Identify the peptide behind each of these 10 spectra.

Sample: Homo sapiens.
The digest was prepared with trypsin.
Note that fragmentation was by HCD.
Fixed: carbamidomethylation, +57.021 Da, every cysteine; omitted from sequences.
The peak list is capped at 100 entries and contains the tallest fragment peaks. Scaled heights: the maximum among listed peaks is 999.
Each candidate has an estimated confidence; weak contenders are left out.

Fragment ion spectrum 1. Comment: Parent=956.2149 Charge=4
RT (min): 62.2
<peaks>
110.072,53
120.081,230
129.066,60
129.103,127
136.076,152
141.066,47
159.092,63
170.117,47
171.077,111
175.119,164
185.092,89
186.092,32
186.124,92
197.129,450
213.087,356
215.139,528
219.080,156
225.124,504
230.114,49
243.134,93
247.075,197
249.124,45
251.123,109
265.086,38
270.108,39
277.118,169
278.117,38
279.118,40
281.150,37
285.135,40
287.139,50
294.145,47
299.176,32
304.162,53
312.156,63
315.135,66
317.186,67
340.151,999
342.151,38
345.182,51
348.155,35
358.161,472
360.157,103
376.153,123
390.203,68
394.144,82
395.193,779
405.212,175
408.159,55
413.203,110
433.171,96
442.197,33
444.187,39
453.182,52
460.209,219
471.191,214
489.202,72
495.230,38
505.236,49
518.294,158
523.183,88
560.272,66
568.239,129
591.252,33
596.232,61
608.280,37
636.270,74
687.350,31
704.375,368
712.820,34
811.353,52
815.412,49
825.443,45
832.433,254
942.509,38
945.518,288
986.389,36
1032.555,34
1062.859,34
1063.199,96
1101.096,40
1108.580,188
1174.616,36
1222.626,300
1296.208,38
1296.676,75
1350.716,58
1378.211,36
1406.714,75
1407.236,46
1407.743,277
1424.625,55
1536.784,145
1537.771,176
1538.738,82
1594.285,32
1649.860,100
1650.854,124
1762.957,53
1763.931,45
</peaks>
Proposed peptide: ELDMFPDYGYGWFHTSLILEGKNYLQWLTER (prob. 99%)
Calculated monoisotopic mass: 3820.8236 Da; Protein: D-amino-acid oxidase (DAO, P14920); Neutral mass: 3820.830 Da; Residues whose order the peaks leave open: E1-L2, P6-W12, T15-L17
Marked peaks: y1 (175.119); y2 (304.162); y3 (405.212); y4 (518.294); y5 (704.375); y6 (832.433); y7 (945.518); y8 (1108.580); y9 (1222.626); y10 (1350.716); y11 (1407.743); y12 (1536.784); y13 (1649.860); y13++ (825.443); y14 (1762.957); y17++ (1032.555); y18++ (1101.096); y19++ (1174.616); y26+++ (1062.859); b2 (243.134); b3 (358.161); b4 (489.202); b5 (636.270); y2-NH3 (287.139); y5-NH3 (687.350); y6-NH3 (815.412); b2-H2O (225.124); b3-H2O (340.151); b4-H2O (471.191); a2 (215.139); a5 (608.280); PD-CO internal (185.092); GK internal (186.124); PD internal (213.087); DM-CO internal (219.080); DM internal (247.075); MF-CO internal (251.123); NY internal (278.117); MF internal (279.118); FH internal (285.135); LDM internal (360.157); PDY internal (376.153); DMF internal (394.144); PDYG internal (433.171); immonium H (110.072); immonium F (120.081); immonium Y (136.076); immonium W (159.092); y26+++ isotope (1063.199); y13 isotope (1650.854)

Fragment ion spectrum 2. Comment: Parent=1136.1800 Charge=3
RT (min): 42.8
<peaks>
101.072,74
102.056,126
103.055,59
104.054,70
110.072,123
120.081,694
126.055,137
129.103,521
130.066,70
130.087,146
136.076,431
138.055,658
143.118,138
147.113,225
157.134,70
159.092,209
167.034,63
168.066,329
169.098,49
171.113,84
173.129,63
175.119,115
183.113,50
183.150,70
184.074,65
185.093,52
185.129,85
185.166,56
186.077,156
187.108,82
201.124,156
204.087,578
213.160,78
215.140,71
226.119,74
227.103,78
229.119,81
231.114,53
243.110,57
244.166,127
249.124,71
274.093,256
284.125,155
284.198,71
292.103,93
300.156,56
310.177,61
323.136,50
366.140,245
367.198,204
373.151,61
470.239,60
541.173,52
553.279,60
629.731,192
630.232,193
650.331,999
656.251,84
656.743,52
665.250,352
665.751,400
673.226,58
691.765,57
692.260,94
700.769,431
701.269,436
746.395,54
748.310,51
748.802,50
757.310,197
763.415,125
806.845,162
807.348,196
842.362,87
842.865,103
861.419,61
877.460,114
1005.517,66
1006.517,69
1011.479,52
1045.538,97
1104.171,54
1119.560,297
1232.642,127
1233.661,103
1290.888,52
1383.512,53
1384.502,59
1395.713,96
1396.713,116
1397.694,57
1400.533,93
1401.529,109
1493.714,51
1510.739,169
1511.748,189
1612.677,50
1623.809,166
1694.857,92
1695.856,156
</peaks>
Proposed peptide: (carb)-QPNCDDPETEEAALVAIDYINQNLPWGYK (prob. 90%)
Calculated monoisotopic mass: 3405.5460 Da; Protein: Alpha-2-HS-glycoprotein (AHSG, P02765); Neutral mass: 3405.518 Da; Residues whose order the peaks leave open: Q1-V15
Marked peaks: y1 (147.113); y2 (310.177); y3 (367.198); y4 (553.279); y5 (650.331); y6 (763.415); y7 (877.460); y8 (1005.517); y9 (1119.560); y10 (1232.642); y11 (1395.713); y12 (1510.739); y13 (1623.809); y14 (1694.857); y1-H2O (129.103); y1-NH3 (130.087); y6-NH3 (746.395); y12-NH3 (1493.714); b3-NH3 (366.140); ALV internal (284.198); AID internal (300.156); INQN internal (470.239); immonium Q (101.072); immonium E (102.056); immonium Y (136.076); immonium W (159.092); y8 isotope (1006.517); y11 isotope (1396.713); y12 isotope (1511.748); y14 isotope (1695.856)

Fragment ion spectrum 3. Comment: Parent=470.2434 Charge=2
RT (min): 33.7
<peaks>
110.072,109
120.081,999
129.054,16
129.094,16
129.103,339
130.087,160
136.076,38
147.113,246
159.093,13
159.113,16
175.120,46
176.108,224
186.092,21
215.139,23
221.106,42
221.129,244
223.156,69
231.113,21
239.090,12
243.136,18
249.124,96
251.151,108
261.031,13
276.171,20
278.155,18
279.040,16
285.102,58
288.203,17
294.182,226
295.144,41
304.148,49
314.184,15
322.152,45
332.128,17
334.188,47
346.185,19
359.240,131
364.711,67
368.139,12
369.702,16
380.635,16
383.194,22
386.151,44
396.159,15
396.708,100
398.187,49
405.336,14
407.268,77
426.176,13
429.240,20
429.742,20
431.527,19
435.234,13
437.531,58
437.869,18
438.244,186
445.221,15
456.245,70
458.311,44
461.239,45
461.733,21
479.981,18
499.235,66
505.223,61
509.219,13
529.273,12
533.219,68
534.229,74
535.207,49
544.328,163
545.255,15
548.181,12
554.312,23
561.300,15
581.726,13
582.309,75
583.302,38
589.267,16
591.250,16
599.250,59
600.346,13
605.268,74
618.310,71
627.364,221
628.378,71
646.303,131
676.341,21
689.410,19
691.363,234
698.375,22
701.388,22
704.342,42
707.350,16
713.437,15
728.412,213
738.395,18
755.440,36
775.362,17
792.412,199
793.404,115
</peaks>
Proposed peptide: FTM(ox)HLFK (prob. 99%)
Calculated monoisotopic mass: 938.4684 Da; Protein: Transmembrane protein 267 (TMEM267, Q0VDI3); Neutral mass: 938.472 Da; Residues whose order the peaks leave open: none
Marked peaks: y1 (147.113); y2 (294.182); y3 (407.268); y4 (544.328); y5 (691.363); y5++ (346.185); y6 (792.412); y6++ (396.708); b2 (249.124); b3 (396.159); b4 (533.219); b5 (646.303); y1-H2O (129.103); y1-NH3 (130.087); y2-H2O (276.171); y5-CH4SO (627.364); y5-CH4SO++ (314.184); y6-CH4SO (728.412); y6-CH4SO++ (364.711); b2-H2O (231.113); b5-CH4SO (582.309); b6-H2O (775.362); a2 (221.129); a4 (505.223); a5 (618.310); parent-CH4SO++ (438.244); parent-H2O++ (461.239); parent-NH3++ (461.733); HL-CO internal (223.156); HL internal (251.151); M(ox)H internal (285.102); TM(ox)H-H2O internal (368.139); TM(ox)H internal (386.151); M(ox)HL internal (398.187); TM(ox)HL internal (499.235); M(ox)HLF internal (545.255); immonium H (110.072); immonium F (120.081)

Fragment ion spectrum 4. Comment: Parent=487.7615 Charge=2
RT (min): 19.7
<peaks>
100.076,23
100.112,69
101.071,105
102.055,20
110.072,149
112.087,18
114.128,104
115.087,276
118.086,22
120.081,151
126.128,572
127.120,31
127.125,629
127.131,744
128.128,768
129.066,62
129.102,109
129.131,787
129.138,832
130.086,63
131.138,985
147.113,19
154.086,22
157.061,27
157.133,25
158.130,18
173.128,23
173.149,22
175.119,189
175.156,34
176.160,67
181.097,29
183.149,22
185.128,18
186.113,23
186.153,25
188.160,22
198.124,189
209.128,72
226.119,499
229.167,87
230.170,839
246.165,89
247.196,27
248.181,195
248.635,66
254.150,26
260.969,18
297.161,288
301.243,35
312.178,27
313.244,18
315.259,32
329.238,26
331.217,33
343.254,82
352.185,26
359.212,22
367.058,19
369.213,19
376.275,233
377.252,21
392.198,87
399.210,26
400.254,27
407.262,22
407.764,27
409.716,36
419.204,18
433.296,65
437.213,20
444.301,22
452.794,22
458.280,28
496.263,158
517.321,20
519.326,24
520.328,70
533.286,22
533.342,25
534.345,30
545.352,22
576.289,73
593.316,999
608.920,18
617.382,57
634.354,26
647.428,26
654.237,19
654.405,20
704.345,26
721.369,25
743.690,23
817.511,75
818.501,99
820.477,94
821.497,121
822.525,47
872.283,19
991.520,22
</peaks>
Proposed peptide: (carb)-LPQPPSHR (prob. 99%)
Calculated monoisotopic mass: 973.5094 Da; Protein: Cytoplasmic dynein 1 heavy chain 1 (DYNC1H1, Q14204); Neutral mass: 973.508 Da; Residues whose order the peaks leave open: none
Marked peaks: y1 (175.119); y2 (312.178); y3 (399.210); y4 (496.263); y4++ (248.635); y5 (593.316); y5++ (297.161); y6 (721.369); y7++ (409.716); b2 (254.150); y5-NH3 (576.289); y6-NH3 (704.345); y6-H2O++ (352.185); a1 (129.102); immonium Q (101.071); immonium H (110.072); immonium R-NH3 (112.087)

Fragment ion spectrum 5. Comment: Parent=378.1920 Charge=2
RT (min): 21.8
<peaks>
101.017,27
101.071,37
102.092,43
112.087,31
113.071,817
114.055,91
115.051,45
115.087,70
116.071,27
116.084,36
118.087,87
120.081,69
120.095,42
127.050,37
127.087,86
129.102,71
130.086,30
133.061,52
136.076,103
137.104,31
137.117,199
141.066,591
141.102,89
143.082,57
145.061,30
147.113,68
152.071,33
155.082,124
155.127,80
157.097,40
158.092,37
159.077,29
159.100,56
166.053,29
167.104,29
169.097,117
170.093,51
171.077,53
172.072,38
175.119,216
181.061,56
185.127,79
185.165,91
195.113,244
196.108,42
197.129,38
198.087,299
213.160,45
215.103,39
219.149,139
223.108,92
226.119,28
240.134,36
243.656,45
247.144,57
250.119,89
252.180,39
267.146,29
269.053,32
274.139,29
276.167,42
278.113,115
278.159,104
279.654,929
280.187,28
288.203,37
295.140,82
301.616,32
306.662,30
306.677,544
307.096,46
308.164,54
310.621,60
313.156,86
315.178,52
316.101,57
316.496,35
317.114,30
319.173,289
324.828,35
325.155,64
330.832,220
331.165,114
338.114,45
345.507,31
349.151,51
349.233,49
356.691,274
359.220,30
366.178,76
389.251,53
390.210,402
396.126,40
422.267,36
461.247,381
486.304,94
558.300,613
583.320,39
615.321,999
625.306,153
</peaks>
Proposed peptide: (carb)-PGPAAGSR (prob. 98%)
Calculated monoisotopic mass: 754.3722 Da; Protein: Casein kinase II subunit alpha' (CSNK2A2, P19784); Neutral mass: 754.369 Da; Residues whose order the peaks leave open: G6-S7
Marked peaks: y1 (175.119); y3 (319.173); y4 (390.210); y5 (461.247); y6 (558.300); y6++ (279.654); y7 (615.321); y7++ (308.164); b1 (141.066); b2 (198.087); b3 (295.140); b4 (366.178); y1-NH3 (158.092); a1 (113.071); a2 (170.093); a3 (267.146); AA-CO internal (115.087); GS-H2O internal (127.050); GP-CO internal (127.087); PA-CO internal (141.102); AA internal (143.082); GS internal (145.061); GP internal (155.082); PA internal (169.097); GPA internal (226.119); PAA internal (240.134); immonium R-NH3 (112.087)

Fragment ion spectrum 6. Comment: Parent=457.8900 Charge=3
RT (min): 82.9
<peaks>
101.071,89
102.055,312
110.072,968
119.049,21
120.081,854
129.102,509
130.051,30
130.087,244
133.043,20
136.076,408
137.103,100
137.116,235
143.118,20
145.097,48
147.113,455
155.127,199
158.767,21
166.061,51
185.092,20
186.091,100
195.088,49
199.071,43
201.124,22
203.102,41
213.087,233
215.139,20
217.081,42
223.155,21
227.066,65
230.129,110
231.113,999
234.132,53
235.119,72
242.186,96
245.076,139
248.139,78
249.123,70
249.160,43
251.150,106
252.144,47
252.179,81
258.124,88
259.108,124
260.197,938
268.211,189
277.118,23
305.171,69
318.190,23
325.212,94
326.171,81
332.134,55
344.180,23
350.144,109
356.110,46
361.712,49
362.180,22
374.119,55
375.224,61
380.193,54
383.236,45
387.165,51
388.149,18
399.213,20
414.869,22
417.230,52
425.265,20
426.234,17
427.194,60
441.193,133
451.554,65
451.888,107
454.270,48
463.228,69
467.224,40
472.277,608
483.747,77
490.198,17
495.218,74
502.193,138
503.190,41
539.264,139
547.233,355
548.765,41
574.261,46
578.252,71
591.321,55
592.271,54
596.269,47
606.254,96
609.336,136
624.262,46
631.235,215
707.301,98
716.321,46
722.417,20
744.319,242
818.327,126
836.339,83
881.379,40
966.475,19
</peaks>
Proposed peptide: QFEDELHPDLK as its M+1 isotope (prob. 90%)
Calculated monoisotopic mass: 1369.6514 Da; Protein: Peptidyl-prolyl cis-trans isomerase-like 1 (PPIL1, Q9Y3C6); Neutral mass: 1370.648 Da (M+1 peak); Residues whose order the peaks leave open: F2-E3
Marked peaks: y1 (147.113); y2 (260.197); y3 (375.224); y4 (472.277); y5 (609.336); y5++ (305.171); y6 (722.417); y6++ (361.712); y7++ (426.234); y8++ (483.747); y10+++ (414.869); y1-H2O (129.102); y1-NH3 (130.087); y2-H2O (242.186); y4-H2O (454.270); y5-H2O (591.321); y7-H2O++ (417.230); y9-H2O++ (539.264); b2-H2O (258.124); b2-NH3 (259.108); b3-H2O (387.165); b3-NH3 (388.149); b4-H2O (502.193); b5-H2O (631.235); b6-H2O (744.319); b7-H2O (881.379); b7-H2O++ (441.193); b9-H2O++ (547.233); a1 (101.071); a2 (248.139); parent-H2O+++ (451.554); PD-CO internal (185.092); PD internal (213.087); ED-CO internal (217.081); LH-CO internal (223.155); ED-H2O internal (227.066); HP internal (235.119); ED internal (245.076); FE-CO internal (249.123); LH internal (251.150); FE internal (277.118); PDL internal (326.171); HPD internal (350.144); EDE-H2O internal (356.110); ELH-H2O internal (362.180); EDE internal (374.119); ELH internal (380.193); LHPD internal (463.228); DELH internal (495.218); immonium E (102.055); immonium H (110.072); immonium F (120.081); parent-H2O+++ isotope (451.888)

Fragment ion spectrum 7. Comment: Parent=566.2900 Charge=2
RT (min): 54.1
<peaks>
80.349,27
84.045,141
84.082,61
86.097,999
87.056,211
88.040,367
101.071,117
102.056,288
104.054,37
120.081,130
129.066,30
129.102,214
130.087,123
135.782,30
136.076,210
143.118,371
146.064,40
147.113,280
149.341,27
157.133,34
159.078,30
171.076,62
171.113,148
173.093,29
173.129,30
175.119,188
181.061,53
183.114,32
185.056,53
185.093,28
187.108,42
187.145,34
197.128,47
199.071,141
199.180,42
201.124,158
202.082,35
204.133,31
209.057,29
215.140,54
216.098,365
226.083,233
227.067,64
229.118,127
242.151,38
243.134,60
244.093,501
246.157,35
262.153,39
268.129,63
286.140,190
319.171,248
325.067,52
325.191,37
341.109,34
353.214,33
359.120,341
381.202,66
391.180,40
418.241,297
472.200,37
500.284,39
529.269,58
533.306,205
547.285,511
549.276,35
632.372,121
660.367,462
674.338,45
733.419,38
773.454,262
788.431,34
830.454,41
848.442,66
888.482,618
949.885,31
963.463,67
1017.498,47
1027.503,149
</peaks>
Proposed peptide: NEDLLEVGSR (prob. 90%)
Calculated monoisotopic mass: 1130.5568 Da; Protein: 28S rRNA (cytosine-C(5))-methyltransferase (NSUN5, Q96P11); Neutral mass: 1130.565 Da; Residues whose order the peaks leave open: N1-E2
Marked peaks: y1 (175.119); y2 (262.153); y3 (319.171); y4 (418.241); y5 (547.285); y6 (660.367); y7 (773.454); y8 (888.482); b2 (244.093); b3 (359.120); b4 (472.200); y5-H2O (529.269); b2-H2O (226.083); b2-NH3 (227.067); b3-H2O (341.109); a1 (87.056); a2 (216.098); DL-CO internal (201.124); LE-CO internal (215.140); DL internal (229.118); LE internal (243.134); EVG-H2O internal (268.129); EVG internal (286.140); immonium E-H2O (84.045); immonium L/I (86.097); immonium D (88.040); immonium E (102.056)

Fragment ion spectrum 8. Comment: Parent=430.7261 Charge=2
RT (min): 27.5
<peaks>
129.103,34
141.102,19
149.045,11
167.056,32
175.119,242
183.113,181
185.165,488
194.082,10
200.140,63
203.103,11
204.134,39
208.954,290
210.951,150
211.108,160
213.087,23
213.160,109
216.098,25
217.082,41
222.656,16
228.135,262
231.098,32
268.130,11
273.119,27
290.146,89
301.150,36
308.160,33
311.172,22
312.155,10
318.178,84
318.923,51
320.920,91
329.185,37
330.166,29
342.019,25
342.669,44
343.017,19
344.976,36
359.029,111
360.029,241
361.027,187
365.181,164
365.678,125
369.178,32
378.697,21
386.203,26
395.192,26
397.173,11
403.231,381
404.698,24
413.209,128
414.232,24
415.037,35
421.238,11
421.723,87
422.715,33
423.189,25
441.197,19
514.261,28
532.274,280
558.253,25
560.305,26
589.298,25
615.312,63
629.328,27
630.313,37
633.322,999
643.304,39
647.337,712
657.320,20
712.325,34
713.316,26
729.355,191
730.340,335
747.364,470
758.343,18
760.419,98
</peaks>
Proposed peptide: LNTELDR (prob. 99%)
Calculated monoisotopic mass: 859.4399 Da; Protein: Aryl hydrocarbon receptor (AHR, P35869); Neutral mass: 859.438 Da; Residues whose order the peaks leave open: none
Marked peaks: y1 (175.119); y2 (290.146); y3 (403.231); y4 (532.274); y5 (633.322); y6 (747.364); b2 (228.135); b3 (329.185); y2-NH3 (273.119); y3-NH3 (386.203); y4-H2O (514.261); y5-H2O (615.312); y5-H2O++ (308.160); y6-H2O (729.355); y6-NH3 (730.340); y6-H2O++ (365.181); b2-NH3 (211.108); b3-H2O (311.172); b3-NH3 (312.155); b4-NH3 (441.197); a2 (200.140); parent-H2O++ (421.723); TE-CO internal (203.103); TE-H2O internal (213.087); NT internal (216.098); TE internal (231.098)

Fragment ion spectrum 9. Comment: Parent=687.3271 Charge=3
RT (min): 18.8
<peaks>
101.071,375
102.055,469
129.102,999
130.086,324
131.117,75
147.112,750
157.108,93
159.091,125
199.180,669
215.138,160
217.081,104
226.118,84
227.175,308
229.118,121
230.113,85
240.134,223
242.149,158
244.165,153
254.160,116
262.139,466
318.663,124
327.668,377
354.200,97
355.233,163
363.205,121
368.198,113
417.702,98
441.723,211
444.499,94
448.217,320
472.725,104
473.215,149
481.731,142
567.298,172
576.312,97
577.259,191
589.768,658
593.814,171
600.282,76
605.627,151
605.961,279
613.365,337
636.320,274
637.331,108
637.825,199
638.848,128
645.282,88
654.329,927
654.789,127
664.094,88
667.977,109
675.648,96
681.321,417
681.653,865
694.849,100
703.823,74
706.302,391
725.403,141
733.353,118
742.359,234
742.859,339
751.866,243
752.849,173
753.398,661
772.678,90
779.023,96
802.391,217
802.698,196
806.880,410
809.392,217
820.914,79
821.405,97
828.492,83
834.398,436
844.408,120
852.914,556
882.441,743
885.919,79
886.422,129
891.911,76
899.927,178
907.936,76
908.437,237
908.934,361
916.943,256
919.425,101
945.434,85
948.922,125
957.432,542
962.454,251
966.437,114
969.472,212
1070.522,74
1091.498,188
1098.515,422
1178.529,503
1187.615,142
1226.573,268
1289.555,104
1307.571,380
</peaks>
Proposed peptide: RPQANSVESEQKEEWDK (prob. 99%)
Calculated monoisotopic mass: 2058.9607 Da; Protein: Serine/threonine-protein kinase MARK1 (MARK1, Q9P0L2); Neutral mass: 2058.959 Da; Residues whose order the peaks leave open: R1-P2, Q3-N5
Marked peaks: y1 (147.112); y2 (262.139); y3 (448.217); y4 (577.259); y5 (706.302); y6 (834.398); y6++ (417.702); y7 (962.454); y7++ (481.731); y8 (1091.498); y9 (1178.529); y9++ (589.768); y10 (1307.571); y11++ (703.823); b2 (254.160); b5 (567.298); b6 (654.329); b6++ (327.668); b7 (753.398); b8 (882.441); b8++ (441.723); b9 (969.472); b10 (1098.515); b11 (1226.573); b13++ (742.359); b14++ (806.880); b15++ (899.927); b16++ (957.432); y1-H2O (129.102); y1-NH3 (130.086); y7-NH3 (945.434); y7-H2O++ (472.725); y7-NH3++ (473.215); y10-H2O (1289.555); y10-H2O++ (645.282); b6-H2O (636.320); b6-H2O++ (318.663); b7-H2O++ (368.198); b13-H2O++ (733.353); b16-NH3++ (948.922); a7 (725.403); a10 (1070.522); parent-H2O+++ (681.321); parent-NH3+++ (681.653); ES internal (217.081); PQ internal (226.118); VE internal (229.118); immonium Q (101.071); immonium E (102.055); immonium W (159.091); b13++ isotope (742.859)

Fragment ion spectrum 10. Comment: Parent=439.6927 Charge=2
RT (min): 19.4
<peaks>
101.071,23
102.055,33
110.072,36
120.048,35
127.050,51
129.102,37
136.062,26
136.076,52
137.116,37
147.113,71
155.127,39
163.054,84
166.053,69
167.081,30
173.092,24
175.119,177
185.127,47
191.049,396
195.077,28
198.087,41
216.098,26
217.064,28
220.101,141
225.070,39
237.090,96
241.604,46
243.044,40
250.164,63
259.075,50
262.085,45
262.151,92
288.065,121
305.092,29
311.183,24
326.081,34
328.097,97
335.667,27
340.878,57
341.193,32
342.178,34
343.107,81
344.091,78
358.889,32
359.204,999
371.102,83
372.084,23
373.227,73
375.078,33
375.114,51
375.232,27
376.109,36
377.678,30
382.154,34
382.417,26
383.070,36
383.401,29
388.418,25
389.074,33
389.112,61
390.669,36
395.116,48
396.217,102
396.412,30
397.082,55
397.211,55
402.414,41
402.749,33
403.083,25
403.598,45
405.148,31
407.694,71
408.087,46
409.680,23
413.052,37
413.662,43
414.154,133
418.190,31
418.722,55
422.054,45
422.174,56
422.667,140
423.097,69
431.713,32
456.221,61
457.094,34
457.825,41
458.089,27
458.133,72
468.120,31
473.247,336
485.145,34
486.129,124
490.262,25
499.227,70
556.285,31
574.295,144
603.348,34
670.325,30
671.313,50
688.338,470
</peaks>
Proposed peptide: (carb)-M(ox)NTNPSR (prob. 99%)
Calculated monoisotopic mass: 877.3712 Da; Protein: Large ribosomal subunit protein uL13 (RPL13A, P40429); Neutral mass: 877.371 Da; Residues whose order the peaks leave open: none
Marked peaks: y1 (175.119); y2 (262.151); y3 (359.204); y4 (473.247); y5 (574.295); y6 (688.338); b1 (191.049); b2 (305.092); y3-H2O (341.193); y3-NH3 (342.178); y4-NH3 (456.221); y5-H2O (556.285); y6-H2O (670.325); y6-NH3 (671.313); y6-H2O++ (335.667); b2-NH3 (288.065); b3-NH3 (389.112); a1 (163.054); parent-CH4SO++ (407.694); NT-H2O internal (198.087); NT internal (216.098)